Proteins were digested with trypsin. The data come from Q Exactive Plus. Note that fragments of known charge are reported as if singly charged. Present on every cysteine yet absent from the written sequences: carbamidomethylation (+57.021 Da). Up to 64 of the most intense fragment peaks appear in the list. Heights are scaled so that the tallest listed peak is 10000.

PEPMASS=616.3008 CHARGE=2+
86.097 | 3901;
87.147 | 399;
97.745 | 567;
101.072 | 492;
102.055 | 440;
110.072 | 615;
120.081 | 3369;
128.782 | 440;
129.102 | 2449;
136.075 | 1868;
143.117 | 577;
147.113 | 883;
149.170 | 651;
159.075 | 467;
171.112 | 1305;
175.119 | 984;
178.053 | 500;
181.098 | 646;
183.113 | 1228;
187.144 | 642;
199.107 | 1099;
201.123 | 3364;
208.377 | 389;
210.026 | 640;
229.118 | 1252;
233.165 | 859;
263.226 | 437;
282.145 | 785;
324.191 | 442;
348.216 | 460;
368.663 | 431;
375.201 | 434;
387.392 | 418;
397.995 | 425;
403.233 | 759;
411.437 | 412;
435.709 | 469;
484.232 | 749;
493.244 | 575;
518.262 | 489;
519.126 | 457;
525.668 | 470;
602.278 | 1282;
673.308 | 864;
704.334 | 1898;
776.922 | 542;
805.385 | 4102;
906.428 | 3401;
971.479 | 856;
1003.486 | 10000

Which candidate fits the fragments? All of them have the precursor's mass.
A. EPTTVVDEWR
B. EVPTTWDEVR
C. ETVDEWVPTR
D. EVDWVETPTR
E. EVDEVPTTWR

(B)
Matched b and y ion counts: 2 for A, 8 for B, 1 for C, 3 for D and 3 for E.

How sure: near certain
Ions assigned: y8 1003.486 | y6 805.385 | y7 906.428 | a2 201.123 | y5 704.334 | internal PT-CO 171.112 | b2 229.118 | internal PT 199.107 | y1 175.119 | y3 403.233 | internal PT-H2O 181.098 | y8-H2O++ 493.244 | y4 518.262 | a1 102.055